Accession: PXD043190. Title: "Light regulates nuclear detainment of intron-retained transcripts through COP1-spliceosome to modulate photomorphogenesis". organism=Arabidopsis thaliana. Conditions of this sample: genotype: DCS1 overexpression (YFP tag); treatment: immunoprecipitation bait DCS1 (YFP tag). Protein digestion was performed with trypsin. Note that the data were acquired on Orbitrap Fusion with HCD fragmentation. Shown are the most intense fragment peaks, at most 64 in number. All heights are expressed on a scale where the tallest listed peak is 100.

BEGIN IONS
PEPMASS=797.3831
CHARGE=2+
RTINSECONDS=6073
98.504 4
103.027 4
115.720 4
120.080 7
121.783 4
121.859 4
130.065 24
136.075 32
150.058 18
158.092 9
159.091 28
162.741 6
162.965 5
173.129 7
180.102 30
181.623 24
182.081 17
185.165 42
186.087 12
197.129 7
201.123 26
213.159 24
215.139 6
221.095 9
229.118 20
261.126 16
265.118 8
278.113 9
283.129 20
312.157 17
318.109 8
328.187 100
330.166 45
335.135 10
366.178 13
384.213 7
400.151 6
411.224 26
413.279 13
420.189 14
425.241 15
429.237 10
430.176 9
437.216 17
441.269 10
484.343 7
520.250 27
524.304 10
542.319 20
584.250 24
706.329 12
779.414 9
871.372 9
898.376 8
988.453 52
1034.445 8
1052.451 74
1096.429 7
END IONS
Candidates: {"VIDITPGPNAM[+15.9949]WTY": 0.75, "VIDITPGPNAMW[+15.9949]TY": 0.20}
Same sequence; the site is what is uncertain.
Explained peaks (first sequence):
136.075	immonium Y
159.091	immonium W
182.081	y1
185.165	a2
213.159	b2
265.118	y2-18
283.129	y2
312.157	int(DIT-18)
328.187	b3
330.166	int(DIT)
366.178	int(PGPN)
413.279	a4
430.176	int(PNAM[+15.9949])
437.216	int(PGPNA)
441.269	b4
524.304	b5-18
542.319	b5
584.250	int(PGPNAM[+15.9949])
898.376	y7
988.453	y9-64
1034.445	y9-18
1052.451	y9